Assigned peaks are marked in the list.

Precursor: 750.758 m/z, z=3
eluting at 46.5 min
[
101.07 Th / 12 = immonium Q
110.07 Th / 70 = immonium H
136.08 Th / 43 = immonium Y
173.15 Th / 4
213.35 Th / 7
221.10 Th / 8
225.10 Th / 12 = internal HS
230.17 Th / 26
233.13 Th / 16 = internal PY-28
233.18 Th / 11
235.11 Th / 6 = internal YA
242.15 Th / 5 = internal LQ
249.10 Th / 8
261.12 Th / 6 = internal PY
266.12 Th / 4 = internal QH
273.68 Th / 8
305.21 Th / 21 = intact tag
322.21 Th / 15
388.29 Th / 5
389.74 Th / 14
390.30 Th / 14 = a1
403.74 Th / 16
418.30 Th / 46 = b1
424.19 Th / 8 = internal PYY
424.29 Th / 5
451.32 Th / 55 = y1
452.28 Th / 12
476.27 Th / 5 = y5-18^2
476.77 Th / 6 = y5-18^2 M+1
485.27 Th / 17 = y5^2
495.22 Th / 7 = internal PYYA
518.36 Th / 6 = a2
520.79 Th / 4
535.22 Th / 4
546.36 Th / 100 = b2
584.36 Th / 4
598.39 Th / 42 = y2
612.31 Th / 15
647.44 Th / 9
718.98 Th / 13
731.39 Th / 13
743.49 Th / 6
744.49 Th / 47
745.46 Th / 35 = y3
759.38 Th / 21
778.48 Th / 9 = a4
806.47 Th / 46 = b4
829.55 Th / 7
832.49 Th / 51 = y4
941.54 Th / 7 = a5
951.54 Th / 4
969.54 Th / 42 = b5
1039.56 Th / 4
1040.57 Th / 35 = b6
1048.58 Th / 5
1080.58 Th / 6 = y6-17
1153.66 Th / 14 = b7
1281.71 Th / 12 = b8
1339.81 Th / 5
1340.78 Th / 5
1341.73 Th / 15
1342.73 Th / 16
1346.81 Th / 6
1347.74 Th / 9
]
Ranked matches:
* [+304.2071]-IQPYYALQHSFFK[+304.2071], 0.99
Modifications: a TMTpro tag on the N-terminus and a TMTpro tag on K13
Formula: C97[13C]14H162N20[15N]4O25
Theoretical neutral mass: 2249.2494 Da
Explained intensity: 68%
Backbone bonds with an ion: 11 of 12
Protein: Dual specificity tyrosine-phosphorylation-regulated kinase 1A (DYRK1A, Q13627)
Position in protein: 468-480
Species: Homo sapiens

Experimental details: Organism: Homo sapiens. Conditions of this sample: material: cells; health: childhood B cell precursor acute lymphoblastic leukemia; extract: soluble protein after heat treatment; fraction: 56. Protein cleavage by trypsin. Acquisition: HCD on Q Exactive HF.